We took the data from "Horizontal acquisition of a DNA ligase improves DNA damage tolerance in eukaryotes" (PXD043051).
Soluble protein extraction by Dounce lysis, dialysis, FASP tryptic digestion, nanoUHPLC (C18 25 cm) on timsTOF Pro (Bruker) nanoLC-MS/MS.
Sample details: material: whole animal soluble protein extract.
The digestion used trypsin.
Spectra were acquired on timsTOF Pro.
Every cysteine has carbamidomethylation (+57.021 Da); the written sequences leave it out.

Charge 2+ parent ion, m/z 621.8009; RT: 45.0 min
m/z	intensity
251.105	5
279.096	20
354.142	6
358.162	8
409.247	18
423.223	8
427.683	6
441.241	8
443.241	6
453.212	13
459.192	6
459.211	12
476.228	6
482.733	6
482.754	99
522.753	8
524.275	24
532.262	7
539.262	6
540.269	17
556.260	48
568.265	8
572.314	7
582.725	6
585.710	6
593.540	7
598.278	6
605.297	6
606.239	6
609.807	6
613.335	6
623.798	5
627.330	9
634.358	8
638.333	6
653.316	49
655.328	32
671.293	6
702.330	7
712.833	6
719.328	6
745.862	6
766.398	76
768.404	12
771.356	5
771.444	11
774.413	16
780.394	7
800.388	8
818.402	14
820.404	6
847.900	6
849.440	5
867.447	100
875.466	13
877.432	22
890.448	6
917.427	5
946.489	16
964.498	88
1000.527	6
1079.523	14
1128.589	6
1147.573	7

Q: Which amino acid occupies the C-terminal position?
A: Residue: lysine (K).

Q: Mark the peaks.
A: 251.11: a2; 279.10: b2; 358.16: int(IED); 409.25: y3; 459.19: b4-H2O; 459.21: int(TIED); 482.75: y8++; 524.28: y4; 540.27: y9++; 556.26: int(PTIED); 653.32: y5; 655.33: int(PTIEDV); 719.33: b6; 766.40: y6; 849.44: y7-H2O; 867.45: y7; 946.49: y8-H2O; 964.50: y8; 1079.52: y9

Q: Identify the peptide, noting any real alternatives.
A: YDPTIEDVYK
Est. probability: 0.99

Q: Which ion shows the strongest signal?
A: Identity of m/z 867.447: y7 - the last 7 residues (TIEDVYK), charge 1+.